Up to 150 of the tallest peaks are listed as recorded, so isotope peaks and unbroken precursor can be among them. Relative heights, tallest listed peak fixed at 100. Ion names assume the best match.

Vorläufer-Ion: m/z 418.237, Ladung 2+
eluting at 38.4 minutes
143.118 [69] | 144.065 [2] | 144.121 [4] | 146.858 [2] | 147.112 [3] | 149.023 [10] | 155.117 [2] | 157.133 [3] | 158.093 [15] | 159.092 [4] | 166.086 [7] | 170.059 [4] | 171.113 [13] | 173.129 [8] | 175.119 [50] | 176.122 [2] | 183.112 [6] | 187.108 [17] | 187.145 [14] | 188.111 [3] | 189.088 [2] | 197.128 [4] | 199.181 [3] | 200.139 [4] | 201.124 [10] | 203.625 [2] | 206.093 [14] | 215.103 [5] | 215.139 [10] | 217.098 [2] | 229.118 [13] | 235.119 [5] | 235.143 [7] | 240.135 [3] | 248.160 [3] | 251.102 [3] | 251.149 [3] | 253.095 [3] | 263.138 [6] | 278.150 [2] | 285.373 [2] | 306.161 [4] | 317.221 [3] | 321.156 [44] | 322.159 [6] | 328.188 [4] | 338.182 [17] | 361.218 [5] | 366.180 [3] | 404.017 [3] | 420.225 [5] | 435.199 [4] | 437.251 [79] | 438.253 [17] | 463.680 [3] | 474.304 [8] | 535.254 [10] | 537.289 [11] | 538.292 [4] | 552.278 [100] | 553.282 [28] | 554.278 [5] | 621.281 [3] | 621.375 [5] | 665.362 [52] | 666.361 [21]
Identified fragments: 143.118 (a2), 144.121 (a2 13C), 158.093 (y1-NH3), 171.113 (b2), 175.119 (y1), 176.122 (y1 13C), 187.108 (internal-DV-CO), 188.111 (internal-DV-CO 13C), 201.124 (internal-ID-CO), 215.103 (internal-DV), 229.118 (internal-ID), 235.143 (internal-VY-CO), 263.138 (internal-VY), 321.156 (y2-NH3), 322.159 (y2-NH3 13C), 328.188 (internal-IDV), 338.182 (y2), 420.225 (y3-NH3), 437.251 (y3), 438.253 (y3 13C), 535.254 (y4-NH3), 552.278 (y4), 553.282 (y4 13C), 665.362 (y5), 666.361 (y5 13C)
Peptide call: GLIDVYR, probability 99%
Monoisotopic mass: 834.4600 Da
Matched intensity: 76%
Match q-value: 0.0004
Protein match: ADP/ATP translocase (MMYC01_202288, A0A175W8L2)
Neutral mass: 834.459 Da
Cleavage: one end was not made by the enzyme

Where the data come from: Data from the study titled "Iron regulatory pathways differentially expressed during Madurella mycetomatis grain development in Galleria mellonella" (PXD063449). Origin (species): Madurella mycetomatis. Recorded for this sample: strain: MM55; material: mycelia; treatment: iron limitation; time: 7 days; medium: iron-deplete yeast nitrogen base with glucose and glutamine, pH 6.5; extract: SDS lysate, FASP tryptic digest. For digestion, trypsin was used. Instrument: Q Exactive (fragmentation by HCD).